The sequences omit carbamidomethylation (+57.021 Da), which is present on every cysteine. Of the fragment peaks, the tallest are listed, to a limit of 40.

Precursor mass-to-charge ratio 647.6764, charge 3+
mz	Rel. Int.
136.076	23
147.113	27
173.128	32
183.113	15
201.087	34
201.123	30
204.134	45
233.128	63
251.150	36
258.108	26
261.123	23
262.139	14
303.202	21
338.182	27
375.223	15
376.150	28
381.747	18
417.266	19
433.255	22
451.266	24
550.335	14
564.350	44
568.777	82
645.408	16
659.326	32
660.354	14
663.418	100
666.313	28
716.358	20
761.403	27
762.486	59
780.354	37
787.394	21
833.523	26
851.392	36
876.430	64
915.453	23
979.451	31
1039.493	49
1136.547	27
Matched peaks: {"147.113": "y1", "173.128": "int. SI-CO", "183.113": "int. SI-H2O", "201.087": "int. AE", "201.123": "int. SI", "204.134": "y2", "251.150": "b2", "258.108": "int. AEG", "303.202": "y3", "338.182": "b3", "376.150": "int. M(+15.99)EV", "381.747": "b7^2", "417.266": "b8^2", "433.255": "b4-H2O", "451.266": "b4", "564.350": "b5", "645.408": "b6-H2O", "663.418": "b6", "666.313": "y6", "716.358": "y7-CH4SO", "762.486": "b7", "780.354": "y7", "787.394": "y8-CH4SO", "833.523": "b8", "851.392": "y8", "915.453": "y10-CH4SO", "979.451": "y10"}
Putative peptide: LHSIIVVAEGAANSM(+15.99)EVGK 0.99
PTMs: oxidation on M15
Calculated mass: 1940.0037 Da
Precursor mass error: +1.9 ppm
Cleavages seen: 14 of 18
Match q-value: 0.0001

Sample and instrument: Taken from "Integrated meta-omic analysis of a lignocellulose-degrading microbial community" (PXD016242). A cellulose-degrading, methane-producing microbial consortium (SEM1b) enriched from a biogas reactor was grown on spruce cellulose and sampled over its life cycle at eight time points in triplicate flasks. Metaproteomics, with metatranscriptomics and metabolomics, was used to estimate absolute protein and RNA levels and protein-to-RNA ratios per population over time. The peptides come from proteins digested with trypsin. Acquired on Q Exactive with HCD.